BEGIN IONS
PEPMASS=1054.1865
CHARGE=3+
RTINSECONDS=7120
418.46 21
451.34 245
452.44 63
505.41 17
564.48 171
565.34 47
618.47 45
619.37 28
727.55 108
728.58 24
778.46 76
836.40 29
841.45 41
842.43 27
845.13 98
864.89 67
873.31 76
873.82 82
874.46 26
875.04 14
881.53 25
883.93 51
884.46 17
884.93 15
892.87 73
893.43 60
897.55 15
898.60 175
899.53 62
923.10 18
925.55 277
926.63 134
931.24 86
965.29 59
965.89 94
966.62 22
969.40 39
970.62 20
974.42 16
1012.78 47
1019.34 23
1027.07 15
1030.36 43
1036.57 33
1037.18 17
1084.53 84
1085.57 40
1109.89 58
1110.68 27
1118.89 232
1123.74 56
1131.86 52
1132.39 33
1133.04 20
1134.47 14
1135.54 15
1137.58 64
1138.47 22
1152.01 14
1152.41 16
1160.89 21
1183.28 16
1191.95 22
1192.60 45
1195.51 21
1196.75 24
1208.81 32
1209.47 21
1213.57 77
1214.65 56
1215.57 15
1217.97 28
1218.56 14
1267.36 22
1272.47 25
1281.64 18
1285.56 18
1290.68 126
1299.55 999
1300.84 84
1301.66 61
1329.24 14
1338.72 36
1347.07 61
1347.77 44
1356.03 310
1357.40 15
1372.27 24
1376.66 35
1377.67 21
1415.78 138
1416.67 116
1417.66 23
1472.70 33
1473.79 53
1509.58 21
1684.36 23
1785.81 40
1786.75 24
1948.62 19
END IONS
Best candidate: [TMTpro]-LSIC[Carbamidomethyl]FPDYDGPNTYEDAGNYIK[TMTpro]
Estimated confidence: 99%
Competing matches: nothing close
PTMs: a TMTpro tag on the N-terminus, carbamidomethylation on C4 and a TMTpro tag on K22
Monoisotopic mass: 3159.5356 Da
Intensity explained: 69%
Cleavages seen: 17 of 21
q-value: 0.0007
Measured neutral mass: 3159.538 Da
Order taken from the database: P6-D7, P11-T13, D16-A17
Assignments: 418.46 b1 | 451.34 y1 | 452.44 y1 M+1 | 505.41 b2 | 564.48 y2 | 565.34 y2 M+1 | 618.47 b3 | 727.55 y3 | 728.58 y3 M+1 | 778.46 b4 | 841.45 y4 | 845.13 y12++ | 873.82 y13++ | 881.53 y5-NH3 | 898.60 y5 | 899.53 y5 M+1 | 925.55 b5 | 926.63 b5 M+1 | 931.24 y14++ | 965.89 b14-H2O++ or b14-NH3++ | 1012.78 y15++ | 1084.53 y7 | 1085.57 y7 M+1 | 1118.89 y17++ | 1137.58 b7 | 1138.47 b7 M+1 | 1213.57 y8 | 1214.65 y8 M+1 | 1299.55 b20++ | 1300.84 b8 | 1301.66 b8 M+1 | 1356.03 b21++ | 1372.27 y21++ | 1376.66 y9 | 1377.67 y9 M+1 | 1415.78 b9 | 1416.67 b9 M+1 | 1472.70 b10

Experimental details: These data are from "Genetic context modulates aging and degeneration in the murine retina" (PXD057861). The biological source of the sample is Mus musculus. Experimental condition: material: retina; mixed conditions: nine mouse strains at 4, 12 and 18 months, both sexes, plus pooled carrier channel. The digestion used trypsin. Acquisition details: instrument Orbitrap Eclipse, fragmentation CID. Low-resolution MS/MS; allow 0.5 m/z on fragment masses.